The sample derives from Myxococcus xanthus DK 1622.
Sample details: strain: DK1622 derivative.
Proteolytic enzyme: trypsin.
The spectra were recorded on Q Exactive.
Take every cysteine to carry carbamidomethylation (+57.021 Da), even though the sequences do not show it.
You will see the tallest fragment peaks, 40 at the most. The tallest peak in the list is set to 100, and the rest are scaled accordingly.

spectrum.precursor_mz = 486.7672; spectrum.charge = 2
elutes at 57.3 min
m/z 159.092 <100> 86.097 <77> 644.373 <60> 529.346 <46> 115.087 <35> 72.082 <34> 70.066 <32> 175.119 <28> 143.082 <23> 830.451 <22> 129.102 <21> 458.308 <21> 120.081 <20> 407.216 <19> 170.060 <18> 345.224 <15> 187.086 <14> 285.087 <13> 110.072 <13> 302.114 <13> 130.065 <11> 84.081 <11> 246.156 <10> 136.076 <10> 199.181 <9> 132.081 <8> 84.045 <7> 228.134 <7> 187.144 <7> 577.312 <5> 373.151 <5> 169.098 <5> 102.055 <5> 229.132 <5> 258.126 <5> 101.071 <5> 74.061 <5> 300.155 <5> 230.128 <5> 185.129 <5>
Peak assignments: 175.119 [y1]; 246.156 [y2]; 345.224 [y3]; 458.308 [y4]; 529.346 [y5]; 644.373 [y6]; 830.451 [y7]; 143.082 [b2]; 229.132 [y2-NH3]; 407.216 [y7-NH3++]; 115.087 [a2]; 185.129 [int(AL)]; 230.128 [int(AW-CO)]; 258.126 [int(AW)]; 300.155 [int(DAL)]; 302.114 [int(WD)]; 373.151 [int(AWD)]; 72.082 [Imm-V]; 86.097 [Imm-L/I]; 159.092 [Imm-W]
Match: AAWDALVAR
Estimated probability: 99%
Alternative assignments: -
Elemental formula: C44H69N13O12
Mass error: +1.0 ppm
Intensity explained: 70%
Cleavages seen: 7 of 8
From protein: RNA polymerase sigma-70 region 4 domain-containing protein (MXAN_1514, Q1DC57)
Location: 85-93
Organism: Myxococcus xanthus
Precursor neutral mass: 971.520 Da
Order not fixed by the main ion series: none